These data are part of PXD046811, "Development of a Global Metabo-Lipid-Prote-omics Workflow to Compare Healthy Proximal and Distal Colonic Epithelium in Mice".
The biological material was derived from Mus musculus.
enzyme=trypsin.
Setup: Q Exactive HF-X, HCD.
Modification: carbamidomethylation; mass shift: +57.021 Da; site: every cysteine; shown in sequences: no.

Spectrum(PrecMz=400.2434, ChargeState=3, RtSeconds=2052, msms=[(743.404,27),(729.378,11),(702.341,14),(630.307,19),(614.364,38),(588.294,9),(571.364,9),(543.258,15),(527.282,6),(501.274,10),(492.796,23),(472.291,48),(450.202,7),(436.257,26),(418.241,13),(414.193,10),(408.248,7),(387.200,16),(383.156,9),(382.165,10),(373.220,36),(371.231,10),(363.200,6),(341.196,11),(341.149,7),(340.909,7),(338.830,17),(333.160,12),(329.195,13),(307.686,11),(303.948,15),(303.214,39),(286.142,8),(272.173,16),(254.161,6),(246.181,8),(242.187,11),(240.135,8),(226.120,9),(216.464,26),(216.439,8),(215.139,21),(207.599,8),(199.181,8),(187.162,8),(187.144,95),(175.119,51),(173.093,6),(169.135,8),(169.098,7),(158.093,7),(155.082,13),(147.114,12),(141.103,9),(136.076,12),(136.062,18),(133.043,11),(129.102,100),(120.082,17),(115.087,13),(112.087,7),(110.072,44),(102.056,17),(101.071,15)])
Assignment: TLIKEPVDKR (confidence 0.99)
Calculated mass: 1197.7081 Da
Error: +0.2 ppm
Explained intensity: 35%
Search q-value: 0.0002
Protein: Histone-lysine N-methyltransferase SETD2 (Setd2, E9Q5F9)
Residues whose order the peaks leave open: T1-L2, P6-V7
Fragment annotation: 187.144 -> a2, 175.119 -> y1, 303.214 -> y2, 614.364 -> y5, 743.404 -> y6, 436.257 -> y7^2, 492.796 -> y8^2, 215.139 -> b2, 102.056 -> imm(E), 418.241 -> y3, 307.686 -> y5^2, 371.231 -> internal-IKE, 112.087 -> imm(R-NH3), 158.093 -> y1-NH3, 363.200 -> y6-H2O^2